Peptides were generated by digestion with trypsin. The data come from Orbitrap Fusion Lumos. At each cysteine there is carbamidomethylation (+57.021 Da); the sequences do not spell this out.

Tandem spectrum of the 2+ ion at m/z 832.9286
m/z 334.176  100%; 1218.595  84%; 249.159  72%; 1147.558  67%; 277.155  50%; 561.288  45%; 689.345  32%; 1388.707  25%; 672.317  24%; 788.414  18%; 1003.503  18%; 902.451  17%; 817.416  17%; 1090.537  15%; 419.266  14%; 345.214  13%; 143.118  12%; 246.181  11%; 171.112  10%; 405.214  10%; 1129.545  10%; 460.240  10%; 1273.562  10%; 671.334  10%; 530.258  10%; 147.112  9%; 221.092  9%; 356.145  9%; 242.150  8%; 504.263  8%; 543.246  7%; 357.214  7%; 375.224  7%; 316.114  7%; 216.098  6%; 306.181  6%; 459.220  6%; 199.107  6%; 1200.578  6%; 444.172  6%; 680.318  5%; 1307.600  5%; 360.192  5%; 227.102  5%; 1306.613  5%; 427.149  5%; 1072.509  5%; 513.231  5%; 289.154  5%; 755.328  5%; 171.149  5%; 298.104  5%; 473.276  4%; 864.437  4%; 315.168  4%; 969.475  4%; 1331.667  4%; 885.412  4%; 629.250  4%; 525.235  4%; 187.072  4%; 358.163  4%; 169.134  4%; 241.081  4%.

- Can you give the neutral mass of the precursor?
  That works out to 1663.843 Da: (m/z − 1.00728) × 2.

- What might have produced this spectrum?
  LYGIAGSTNVQGEEVK - firm

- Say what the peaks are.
  - y1, 147.112
- y2, 246.181
- y3, 375.224
- y4, 504.263
- y5, 561.288
- y6, 689.345
- y7, 788.414
- y8, 902.451
- y9, 1003.503
- y10, 1090.537
- y11, 1147.558
- y12, 1218.595
- y13, 1331.667
- y14, 1388.707
- b2, 277.155
- b3, 334.176
- y3-H2O, 357.214
- y6-H2O, 671.334
- y6-NH3, 672.317
- y11-H2O, 1129.545
- y12-H2O, 1200.578
- a2, 249.159
- a3, 306.181
- int(GI-CO), 143.118
- int(GI), 171.112
- int(GE), 187.072
- int(TN), 216.098
- int(YG), 221.092
- int(GIA), 242.150
- int(GEE-H2O), 298.104
- int(TNV), 315.168
- int(GEE), 316.114
- int(EEV), 358.163
- int(YGIA), 405.214
- int(QGEE), 444.172

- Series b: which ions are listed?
  b2 and b3.

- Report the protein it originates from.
  Fructose-1,6-bisphosphatase isozyme 2 (g.32599, A0A1B6FUN3, Cuerna arida), residues 59 to 74; the same sequence is also encoded elsewhere (other genes: 2).

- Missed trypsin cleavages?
  No, none.

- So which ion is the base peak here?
  m/z 334.176 represents b3, namely the first 3 residues (LYG), charge 1+.